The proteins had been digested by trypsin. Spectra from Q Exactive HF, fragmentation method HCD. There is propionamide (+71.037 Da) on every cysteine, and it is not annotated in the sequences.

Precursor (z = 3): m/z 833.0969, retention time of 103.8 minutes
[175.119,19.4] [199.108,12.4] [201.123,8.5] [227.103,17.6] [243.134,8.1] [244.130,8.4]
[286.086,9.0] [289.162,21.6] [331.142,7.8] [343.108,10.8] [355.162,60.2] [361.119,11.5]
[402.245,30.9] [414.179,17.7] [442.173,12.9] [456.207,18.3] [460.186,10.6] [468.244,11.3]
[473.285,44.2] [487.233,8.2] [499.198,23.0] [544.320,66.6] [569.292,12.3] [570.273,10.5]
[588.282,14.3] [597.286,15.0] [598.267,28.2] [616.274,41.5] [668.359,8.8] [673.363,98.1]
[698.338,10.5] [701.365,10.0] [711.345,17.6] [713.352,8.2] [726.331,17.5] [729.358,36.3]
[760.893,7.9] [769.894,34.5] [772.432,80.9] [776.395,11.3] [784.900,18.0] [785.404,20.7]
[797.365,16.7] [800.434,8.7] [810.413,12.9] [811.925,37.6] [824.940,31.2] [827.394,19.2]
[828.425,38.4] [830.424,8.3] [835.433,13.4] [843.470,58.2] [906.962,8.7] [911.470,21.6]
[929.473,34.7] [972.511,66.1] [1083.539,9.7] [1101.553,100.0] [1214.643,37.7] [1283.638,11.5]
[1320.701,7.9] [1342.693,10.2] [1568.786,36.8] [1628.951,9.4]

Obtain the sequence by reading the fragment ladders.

Precursor m/z = 833.0969, charge = 3+, neutral mass = 2496.269 Da.

y series, read from the C-terminus, starting from water plus a proton (19.018):
y1 175.119: +156.101 = R
y2 289.162: +114.043 = N
y3 402.245: +113.083 = L/I
y4 473.285: +71.040 = A
y5 544.320: +71.035 = A
y6 673.363: +129.043 = E
y7 772.432: +99.069 = V
y8 843.470: +71.038 = A
y9 972.511: +129.041 = E
y10 1101.553: +129.042 = E
y11 1214.643: +113.090 = L/I
y12 1342.693: +128.050 = Q
y14 1568.786: +226.093 = a gap, perhaps E + P
Gap between the last y ion and the whole peptide (MH+): 928.49 = a gap, not read here

We read the b series from the N-terminus, starting from a proton (1.007):
b? 361.119: +360.112 = a gap, perhaps C(+71.04) + W
b? 460.186: +99.067 = V
b? 616.274: +156.088 = a gap, perhaps R, or G + V
b? 729.358: +113.084 = L/I
b? 828.425: +99.067 = V
b? 929.473: +101.048 = T
b? 1283.638: +354.165 = a gap, not read here

From these steps alone: (360.112 Da)V(156.088 Da)LVT(226.093 Da)QLEEAVEAALNR. L = Leu or Ile.

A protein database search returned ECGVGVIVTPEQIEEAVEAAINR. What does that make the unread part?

EC[+71.0371]G accounts for the 360.112 gap (calc. 360.110).
GV accounts for the 156.088 gap (calc. 156.090).
PE accounts for the 226.093 gap (calc. 226.095).
Its calculated mass is 2496.253 Da, and the precursor gives 2496.269.

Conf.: 99%
Peak assignments:
175.119,y1
199.108,TP internal
201.123,VT internal
227.103,PE internal
243.134,IE internal
286.086,b2-18
289.162,y2
331.142,CGV internal
343.108,b3-18
355.162,PEQ internal
361.119,b3
402.245,y3
442.173,b4-18
456.207,TPEQ internal
460.186,b4
468.244,PEQI internal
473.285,y4
499.198,b5-18
544.320,y5
588.282,a6
597.286,PEQIE internal
598.267,b6-18
616.274,b6
673.363,y6
701.365,a7
711.345,b7-18
726.331,PEQIEE internal
729.358,b7
772.432,y7
776.395,y14-17(2+)
784.900,y14(2+)
785.404,y14(2+) isotope
800.434,a8
810.413,b8-18
828.425,b8
835.433,y15(2+)
843.470,y8
911.470,b9-18
929.473,b9
972.511,y9
1083.539,y10-18
1101.553,y10
1214.643,y11
1283.638,b12
1342.693,y12
1568.786,y14